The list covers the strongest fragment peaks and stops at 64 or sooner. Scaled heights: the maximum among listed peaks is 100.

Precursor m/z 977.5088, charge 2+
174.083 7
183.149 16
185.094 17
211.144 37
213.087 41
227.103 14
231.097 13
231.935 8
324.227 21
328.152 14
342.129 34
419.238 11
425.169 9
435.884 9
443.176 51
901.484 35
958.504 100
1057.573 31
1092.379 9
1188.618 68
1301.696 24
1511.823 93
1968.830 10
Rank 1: DPETPIIMVGPGTGVAPFR
Posterior probability: 99%
Molecular formula: C88H140N22O26S
Mass error: +0.0 ppm
Explained intensity: 91%
Cleavages seen: 9 of 18
Stretches of unproven order: D1-P2, P5-I6, P11-A16, P17-R19
What each peak is: 183.15 (int(PI-28)); 185.09 (a2); 211.14 (int(PI)); 213.09 (b2); 227.10 (int(PE)); 231.10 (int(ET)); 324.23 (int(PII)); 342.13 (b3); 419.24 (y3); 425.17 (b4-18); 443.18 (b4); 901.48 (y9); 958.50 (y10); 1057.57 (y11); 1188.62 (y12); 1301.70 (y13); 1511.82 (y15)

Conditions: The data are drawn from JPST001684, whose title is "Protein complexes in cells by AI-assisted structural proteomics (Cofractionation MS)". The sample comes from Bacillus subtilis subsp. subtilis str. 168. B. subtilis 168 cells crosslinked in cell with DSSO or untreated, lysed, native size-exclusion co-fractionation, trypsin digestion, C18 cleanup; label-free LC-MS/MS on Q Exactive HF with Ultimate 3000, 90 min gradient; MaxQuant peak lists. Sample details: strain: 168. For digestion, trypsin was used.